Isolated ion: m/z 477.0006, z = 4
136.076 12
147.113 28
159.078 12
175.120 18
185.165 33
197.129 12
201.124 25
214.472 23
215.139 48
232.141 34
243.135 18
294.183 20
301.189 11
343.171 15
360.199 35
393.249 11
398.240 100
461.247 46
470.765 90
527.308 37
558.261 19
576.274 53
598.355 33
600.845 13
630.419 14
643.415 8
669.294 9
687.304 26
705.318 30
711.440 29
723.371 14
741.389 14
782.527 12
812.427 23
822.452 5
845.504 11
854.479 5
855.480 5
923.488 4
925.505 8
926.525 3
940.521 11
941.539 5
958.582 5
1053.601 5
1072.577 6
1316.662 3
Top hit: KAGDVVRVDIFEDTQGR, confident, 99%
Modified residues: none | Theoretical neutral mass: 1903.9752 Da | Mass error: -1.0 ppm | Matched intensity: 43% | Backbone bonds with an ion: 8 of 16 | From protein: Single-strand telomeric DNA-binding protein GBP2, putative (PF3D7_1006800, Q8IJX3) | Protein positions: 34-50 | Organism: Plasmodium falciparum | Order taken from the database: K1-D9
Explained peaks: 175.120 -> y1, 232.141 -> y2, 343.171 -> y3-NH3, 360.199 -> y3, 461.247 -> y4, 470.765 -> b9++, 527.308 -> b10++, 558.261 -> y5-H2O, 576.274 -> y5, 600.845 -> b11++, 687.304 -> y6-H2O, 705.318 -> y6, 923.488 -> b9-NH3, 940.521 -> b9, 1053.601 -> b10
Probable second peptide in the scan: EIISLPPGK/2 at m/z 477.29, with 147.113 -> y1, 243.135 -> b2, 301.189 -> y3, 398.240 -> y4, 598.355 -> y6, 711.440 -> y7

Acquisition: Species: Plasmodium falciparum 3D7. Recorded for this sample: strain: 3D7. Proteins were proteolysed with trypsin. Recorded with HCD fragmentation (instrument: Q Exactive HF-X).